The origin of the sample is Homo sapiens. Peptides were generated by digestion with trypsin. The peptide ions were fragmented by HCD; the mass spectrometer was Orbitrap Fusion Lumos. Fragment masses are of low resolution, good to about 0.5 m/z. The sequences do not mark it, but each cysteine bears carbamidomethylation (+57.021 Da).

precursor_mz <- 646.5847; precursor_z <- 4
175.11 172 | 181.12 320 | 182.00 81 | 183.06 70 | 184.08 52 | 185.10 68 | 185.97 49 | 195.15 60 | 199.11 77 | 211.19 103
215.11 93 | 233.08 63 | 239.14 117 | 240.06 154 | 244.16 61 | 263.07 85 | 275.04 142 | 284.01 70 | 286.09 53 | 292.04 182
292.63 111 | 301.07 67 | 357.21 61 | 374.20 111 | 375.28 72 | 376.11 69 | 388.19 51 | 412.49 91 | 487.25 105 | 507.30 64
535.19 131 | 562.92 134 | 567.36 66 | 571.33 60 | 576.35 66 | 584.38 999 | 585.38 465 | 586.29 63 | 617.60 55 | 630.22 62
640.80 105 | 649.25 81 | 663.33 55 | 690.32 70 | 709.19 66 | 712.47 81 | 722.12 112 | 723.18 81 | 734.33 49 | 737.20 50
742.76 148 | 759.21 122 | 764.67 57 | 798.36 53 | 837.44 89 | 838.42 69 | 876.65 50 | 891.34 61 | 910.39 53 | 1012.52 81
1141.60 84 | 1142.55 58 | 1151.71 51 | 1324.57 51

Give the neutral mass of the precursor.
2582.310 Da = 4 × (m/z − 1.00728).

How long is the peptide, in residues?
Residue count: 22.

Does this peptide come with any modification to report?
No, nothing to report.

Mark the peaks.
175.11 y(1), 239.14 b(4)++, 244.16 y(4)++, 275.04 b(2)-NH3, 286.09 y(2)-NH3, 292.04 b(2), 292.63 y(5)++, 374.20 y(3), 487.25 y(4), 567.36 y(5)-NH3, 571.33 y(10)++, 584.38 y(5), 585.38 y(5) isotope, 712.47 y(6), 722.12 b(12)++ or y(19)+++, 1012.52 y(9), 1141.60 y(10), 1142.55 y(10) isotope

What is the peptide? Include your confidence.
YQKGFSDKLDFLEGDQKPLAQR
How sure: near certain

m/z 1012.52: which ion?
Peak at m/z 1012.52, assigned y(9): the last 9 residues (GDQKPLAQR), charge 1+.